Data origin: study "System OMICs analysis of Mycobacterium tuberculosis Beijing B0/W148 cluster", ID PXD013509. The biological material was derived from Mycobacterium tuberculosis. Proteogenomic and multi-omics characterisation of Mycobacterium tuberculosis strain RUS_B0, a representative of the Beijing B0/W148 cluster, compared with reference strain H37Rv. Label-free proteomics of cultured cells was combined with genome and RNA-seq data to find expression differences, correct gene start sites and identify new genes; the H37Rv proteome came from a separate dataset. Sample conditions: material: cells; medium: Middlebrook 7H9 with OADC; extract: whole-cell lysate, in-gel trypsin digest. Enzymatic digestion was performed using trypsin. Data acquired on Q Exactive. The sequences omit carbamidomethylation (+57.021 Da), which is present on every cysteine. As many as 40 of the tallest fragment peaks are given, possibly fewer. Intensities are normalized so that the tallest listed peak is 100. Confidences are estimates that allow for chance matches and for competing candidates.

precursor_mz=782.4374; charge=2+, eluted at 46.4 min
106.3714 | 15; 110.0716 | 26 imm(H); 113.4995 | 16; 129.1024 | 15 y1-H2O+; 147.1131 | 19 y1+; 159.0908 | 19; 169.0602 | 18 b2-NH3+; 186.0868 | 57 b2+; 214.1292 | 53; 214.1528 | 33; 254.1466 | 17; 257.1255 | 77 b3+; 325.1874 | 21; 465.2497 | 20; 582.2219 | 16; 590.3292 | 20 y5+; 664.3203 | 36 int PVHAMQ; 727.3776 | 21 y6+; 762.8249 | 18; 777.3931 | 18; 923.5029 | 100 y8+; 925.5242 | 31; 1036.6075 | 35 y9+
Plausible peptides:
1) ANAASLLPVHAMQIK, 0.99
Mods: none
Cleavages seen: 7 of 14
Observed mass: 1562.860 Da
Residues the ladder does not order: A1-N2, A4-L6, P8-V9, A11-I14